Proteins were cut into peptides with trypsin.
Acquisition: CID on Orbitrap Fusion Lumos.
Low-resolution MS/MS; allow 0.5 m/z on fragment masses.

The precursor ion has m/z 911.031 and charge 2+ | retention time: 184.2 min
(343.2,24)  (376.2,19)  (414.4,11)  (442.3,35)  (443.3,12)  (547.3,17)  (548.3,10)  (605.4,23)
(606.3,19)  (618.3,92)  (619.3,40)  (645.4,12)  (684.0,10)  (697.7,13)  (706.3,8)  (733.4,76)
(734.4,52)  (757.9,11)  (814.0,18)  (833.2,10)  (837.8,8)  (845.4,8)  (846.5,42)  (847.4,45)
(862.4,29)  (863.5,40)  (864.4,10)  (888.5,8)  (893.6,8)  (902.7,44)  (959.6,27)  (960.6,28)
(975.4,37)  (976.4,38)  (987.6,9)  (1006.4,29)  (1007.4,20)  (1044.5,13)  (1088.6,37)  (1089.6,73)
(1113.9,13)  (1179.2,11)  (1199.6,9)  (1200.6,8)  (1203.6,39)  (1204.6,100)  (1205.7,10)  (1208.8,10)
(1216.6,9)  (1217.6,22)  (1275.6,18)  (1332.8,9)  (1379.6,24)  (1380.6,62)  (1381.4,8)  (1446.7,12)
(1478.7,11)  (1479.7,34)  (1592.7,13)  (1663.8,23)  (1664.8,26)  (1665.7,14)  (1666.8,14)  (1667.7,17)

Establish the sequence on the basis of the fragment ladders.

Precursor m/z 911.031, charge 2+, neutral mass 1820.047 Da.

y series, read from the C-terminus, starting from water plus a proton (19.018):
y1 376.2: +357.2 = K(+229.16)
y3 547.3: +171.1 = possibly G + N (order not shown)
y4 618.3: +71.0 = A
y6 862.4: +244.1 = possibly D + E, or F + P, or L/I + M, or M(+15.99) + P (order not shown)
y7 975.4: +113.0 = L/I
y8 1088.6: +113.2 = L/I
y9 1216.6: +128.0 = Q
y10 1379.6: +163.0 = Y
y11 1478.7: +99.1 = V
What is left from the last y ion to MH+: 342.4 = L/I with the terminal +229.16

b series | from N-terminus | start H+ (1.007):
b1 343.2: +342.2 = L/I with the terminal +229.16
b2 442.3: +99.1 = V
b3 605.4: +163.1 = Y
b5 846.5: +241.1 = possibly L/I + Q (order not shown)
b6 959.6: +113.1 = L/I
b8 1203.6: +244.0 = possibly D + E, or F + P, or L/I + M, or M(+15.99) + P (order not shown)

That gives [TMT6plex]-LVYQLL[244.0 Da]A[171.1 Da]K[TMT6plex]; these steps do not settle the rest. Each L may be isoleucine.

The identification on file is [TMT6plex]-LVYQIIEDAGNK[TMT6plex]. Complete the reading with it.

ED weighs 244.070, for the gap of 244.0.
GN weighs 171.064, for the gap of 171.1.
Whole peptide: calculated 1820.045 Da, measured 1820.047.

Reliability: 99%
Annotated peaks: 376.2 y1; 547.3 y3; 618.3 y4; 862.4 y6; 975.4 y7; 1088.6 y8; 1216.6 y9; 1379.6 y10; 1478.7 y11; 343.2 b1; 442.3 b2; 605.4 b3; 846.5 b5; 959.6 b6; 1203.6 b8; 845.4 y6-17; 1199.6 y9-17; 414.4 a2; 733.4 y5 or b4; 443.3 b2 isotope; 619.3 y4 isotope; 1200.6 y9-17 isotope